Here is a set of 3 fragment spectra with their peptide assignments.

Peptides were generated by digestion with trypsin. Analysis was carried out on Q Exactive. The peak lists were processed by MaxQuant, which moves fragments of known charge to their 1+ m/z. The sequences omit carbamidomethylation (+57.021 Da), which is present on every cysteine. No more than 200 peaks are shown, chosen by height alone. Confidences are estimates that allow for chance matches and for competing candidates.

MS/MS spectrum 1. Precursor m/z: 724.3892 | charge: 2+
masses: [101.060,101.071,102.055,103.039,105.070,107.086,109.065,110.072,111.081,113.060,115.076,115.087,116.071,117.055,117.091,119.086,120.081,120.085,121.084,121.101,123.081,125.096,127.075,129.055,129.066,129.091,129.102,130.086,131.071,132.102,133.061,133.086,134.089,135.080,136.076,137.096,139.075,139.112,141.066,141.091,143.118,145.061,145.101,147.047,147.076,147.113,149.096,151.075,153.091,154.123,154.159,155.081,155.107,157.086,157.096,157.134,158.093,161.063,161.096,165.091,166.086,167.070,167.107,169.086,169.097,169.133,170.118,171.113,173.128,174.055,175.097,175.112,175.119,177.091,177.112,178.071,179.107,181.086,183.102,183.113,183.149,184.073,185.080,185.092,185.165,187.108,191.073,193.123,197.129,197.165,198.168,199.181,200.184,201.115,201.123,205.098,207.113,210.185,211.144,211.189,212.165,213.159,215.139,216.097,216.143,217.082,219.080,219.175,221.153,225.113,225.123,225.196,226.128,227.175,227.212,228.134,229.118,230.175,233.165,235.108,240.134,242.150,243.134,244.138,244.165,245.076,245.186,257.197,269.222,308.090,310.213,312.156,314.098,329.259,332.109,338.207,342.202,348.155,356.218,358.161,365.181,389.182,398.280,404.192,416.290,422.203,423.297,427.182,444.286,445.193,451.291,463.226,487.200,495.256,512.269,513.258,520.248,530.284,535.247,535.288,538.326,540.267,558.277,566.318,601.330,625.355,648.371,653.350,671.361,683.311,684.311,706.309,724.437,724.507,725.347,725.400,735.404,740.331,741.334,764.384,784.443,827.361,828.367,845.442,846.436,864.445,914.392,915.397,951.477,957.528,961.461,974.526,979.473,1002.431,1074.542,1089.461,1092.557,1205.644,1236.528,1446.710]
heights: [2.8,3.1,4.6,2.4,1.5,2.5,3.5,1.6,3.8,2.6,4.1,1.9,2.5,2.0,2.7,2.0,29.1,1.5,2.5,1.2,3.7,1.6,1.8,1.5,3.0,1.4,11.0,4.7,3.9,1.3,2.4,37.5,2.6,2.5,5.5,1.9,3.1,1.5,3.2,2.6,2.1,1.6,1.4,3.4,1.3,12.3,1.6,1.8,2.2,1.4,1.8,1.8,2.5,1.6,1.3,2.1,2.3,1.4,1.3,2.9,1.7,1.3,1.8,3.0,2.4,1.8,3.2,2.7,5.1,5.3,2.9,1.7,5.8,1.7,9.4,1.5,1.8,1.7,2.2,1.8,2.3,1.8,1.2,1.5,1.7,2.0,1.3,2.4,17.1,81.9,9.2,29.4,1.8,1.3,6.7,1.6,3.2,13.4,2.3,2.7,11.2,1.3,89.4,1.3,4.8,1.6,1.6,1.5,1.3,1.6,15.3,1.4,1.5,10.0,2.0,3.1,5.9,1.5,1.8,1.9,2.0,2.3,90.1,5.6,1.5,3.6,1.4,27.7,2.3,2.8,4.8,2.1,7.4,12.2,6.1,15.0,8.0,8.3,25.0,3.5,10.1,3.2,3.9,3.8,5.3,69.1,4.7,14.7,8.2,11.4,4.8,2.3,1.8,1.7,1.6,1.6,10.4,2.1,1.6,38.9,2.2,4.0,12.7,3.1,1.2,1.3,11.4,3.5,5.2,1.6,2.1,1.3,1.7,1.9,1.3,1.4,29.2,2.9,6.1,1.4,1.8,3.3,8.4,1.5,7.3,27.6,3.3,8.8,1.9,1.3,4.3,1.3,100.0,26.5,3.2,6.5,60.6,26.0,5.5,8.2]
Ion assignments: 147.113 -> y1+ +K; 365.181 -> y2+ +W(diox); 422.203 -> y3+ +G; 535.288 -> y4+ +I; 648.371 -> y5+ +L; 735.404 -> y6+ +S; 864.445 -> y7+ +E; 979.473 -> y8+ +D; 1092.557 -> y9+ +I; 1205.644 -> y10+ +L; 243.134 -> b2+ +EL; 356.218 -> b3+ +L; 129.102 -> y1-H2O+; 130.086 -> y1-NH3+; 348.155 -> y2-NH3+; 404.192 -> y3-H2O+; 846.436 -> y7-H2O+; 961.461 -> y8-H2O+; 1074.542 -> y9-H2O+; 225.123 -> b2-H2O+; 338.207 -> b3-H2O+; 451.291 -> b4-H2O+; 566.318 -> b5-H2O+; 102.055 -> a1+; 215.139 -> a2+; 143.118 -> internal IG-CO; 171.113 -> internal IG; 173.128 -> internal SL-CO; 183.113 -> internal SL-H2O; 199.181 -> internal LL-CO; 201.123 -> internal SL; 217.082 -> internal ES; 227.175 -> internal LL; 229.118 -> internal ID; 245.076 -> internal DE; 314.098 -> internal DES-H2O; 332.109 -> internal DES; 342.202 -> internal LID; 358.161 -> internal IDE; 389.182 -> internal IGW(diox); 445.193 -> internal IDES; 200.184 -> internal LL-CO isotope; 216.143 -> a2+ isotope; 226.128 -> b2-H2O+ isotope; 244.138 -> b2+ isotope
Leading candidate: ELLIDESLIGW(diox)K
Confidence: 0.90
PTMs: dioxidation on W11
Monoisotopic mass: 1446.7606 Da
Backbone bonds with an ion: 10 of 11

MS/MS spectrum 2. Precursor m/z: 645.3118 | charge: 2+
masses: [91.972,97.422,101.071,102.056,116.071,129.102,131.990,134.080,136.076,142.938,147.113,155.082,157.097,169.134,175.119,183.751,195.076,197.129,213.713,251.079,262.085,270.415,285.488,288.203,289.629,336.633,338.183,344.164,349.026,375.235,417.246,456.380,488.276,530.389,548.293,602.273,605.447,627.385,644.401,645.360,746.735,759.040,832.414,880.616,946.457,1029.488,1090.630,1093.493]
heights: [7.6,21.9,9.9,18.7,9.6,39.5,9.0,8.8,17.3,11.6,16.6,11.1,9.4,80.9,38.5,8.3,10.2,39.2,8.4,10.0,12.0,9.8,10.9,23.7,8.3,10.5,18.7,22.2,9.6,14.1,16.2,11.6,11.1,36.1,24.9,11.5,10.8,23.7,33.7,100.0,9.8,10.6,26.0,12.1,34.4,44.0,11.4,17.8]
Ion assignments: 175.119 -> y1+ +R; 288.203 -> y2+ +L; 417.246 -> y3+ +E; 832.414 -> y8+; 946.457 -> y9+ +N; 1093.493 -> y10+ +M(ox); 197.129 -> b2+ +PV; 344.164 -> b3+ +M(ox); 169.134 -> a2+; 102.056 -> imm. E
Leading candidate: PVM(ox)NGGTEAELR
Confidence: 0.99
PTMs: oxidation on M3
Monoisotopic mass: 1288.6082 Da
Backbone bonds with an ion: 6 of 11

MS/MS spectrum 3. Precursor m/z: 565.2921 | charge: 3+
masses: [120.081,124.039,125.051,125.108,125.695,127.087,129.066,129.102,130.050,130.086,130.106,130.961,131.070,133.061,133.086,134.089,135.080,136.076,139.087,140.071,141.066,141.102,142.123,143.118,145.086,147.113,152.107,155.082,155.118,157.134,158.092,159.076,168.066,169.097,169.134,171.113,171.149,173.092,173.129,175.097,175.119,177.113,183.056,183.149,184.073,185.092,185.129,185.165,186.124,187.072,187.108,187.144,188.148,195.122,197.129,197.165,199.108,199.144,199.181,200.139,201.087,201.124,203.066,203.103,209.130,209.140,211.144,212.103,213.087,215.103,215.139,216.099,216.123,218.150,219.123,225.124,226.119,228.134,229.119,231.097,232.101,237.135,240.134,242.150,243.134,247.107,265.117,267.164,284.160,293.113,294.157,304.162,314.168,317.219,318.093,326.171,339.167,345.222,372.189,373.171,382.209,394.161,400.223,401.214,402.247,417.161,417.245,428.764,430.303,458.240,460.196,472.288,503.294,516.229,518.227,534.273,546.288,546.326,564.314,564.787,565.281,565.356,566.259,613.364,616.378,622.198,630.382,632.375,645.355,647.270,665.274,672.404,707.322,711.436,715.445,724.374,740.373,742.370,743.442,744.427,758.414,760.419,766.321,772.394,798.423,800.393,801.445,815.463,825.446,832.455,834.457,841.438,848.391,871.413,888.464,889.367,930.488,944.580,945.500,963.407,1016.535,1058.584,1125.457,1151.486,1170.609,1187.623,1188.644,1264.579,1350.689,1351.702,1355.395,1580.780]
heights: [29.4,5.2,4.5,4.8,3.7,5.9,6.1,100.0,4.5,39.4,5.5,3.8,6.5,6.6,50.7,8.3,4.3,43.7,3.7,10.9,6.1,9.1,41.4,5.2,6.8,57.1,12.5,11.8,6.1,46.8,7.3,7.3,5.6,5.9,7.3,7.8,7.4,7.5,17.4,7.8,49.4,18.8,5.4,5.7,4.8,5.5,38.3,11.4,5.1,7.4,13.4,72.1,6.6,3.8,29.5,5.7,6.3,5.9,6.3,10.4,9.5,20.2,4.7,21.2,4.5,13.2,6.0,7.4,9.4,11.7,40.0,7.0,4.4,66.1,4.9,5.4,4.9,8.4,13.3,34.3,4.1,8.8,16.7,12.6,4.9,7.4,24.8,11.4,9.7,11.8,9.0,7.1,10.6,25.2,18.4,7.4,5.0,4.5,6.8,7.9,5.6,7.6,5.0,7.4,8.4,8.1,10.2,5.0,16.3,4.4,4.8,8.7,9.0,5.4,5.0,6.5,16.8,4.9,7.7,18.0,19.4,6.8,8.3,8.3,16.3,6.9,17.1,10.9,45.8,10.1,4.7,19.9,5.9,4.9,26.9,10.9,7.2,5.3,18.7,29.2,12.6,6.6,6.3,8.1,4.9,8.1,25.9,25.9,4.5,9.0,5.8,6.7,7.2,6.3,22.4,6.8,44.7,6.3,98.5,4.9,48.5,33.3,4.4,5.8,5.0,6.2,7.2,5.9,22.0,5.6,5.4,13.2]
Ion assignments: 147.113 -> y1+ +K; 218.150 -> y2+ +A; 317.219 -> y3+ +V; 430.303 -> y4+ +L; 630.382 -> y6+ +GE(me); 744.427 -> y7+ +N; 815.463 -> y8+ +A; 930.488 -> y9+ +D; 1058.584 -> y10+ +K; 1187.623 -> y11+ +E; 1350.689 -> y12+ +Y; 740.373 -> y13++ +E; 1580.780 -> y14+ +T; 215.139 -> b2+ +IT; 1264.579 -> b11+; 129.102 -> y1-H2O+; 130.086 -> y1-NH3+; 200.139 -> y2-H2O+; 201.124 -> y2-NH3+; 1170.609 -> y11-NH3+; 197.129 -> b2-H2O+; 326.171 -> b3-H2O+; 187.144 -> a2+; 373.171 -> internal EKD; 394.161 -> internal TEY; 136.076 -> imm. Y; 130.106 -> y1-H2O+ isotope; 188.148 -> a2+ isotope; 1351.702 -> y12+ isotope
Leading candidate: ITEYEKDANGE(me)LVAK
Confidence: 0.85
PTMs: methylation on E11
Monoisotopic mass: 1692.8570 Da
Backbone bonds with an ion: 13 of 14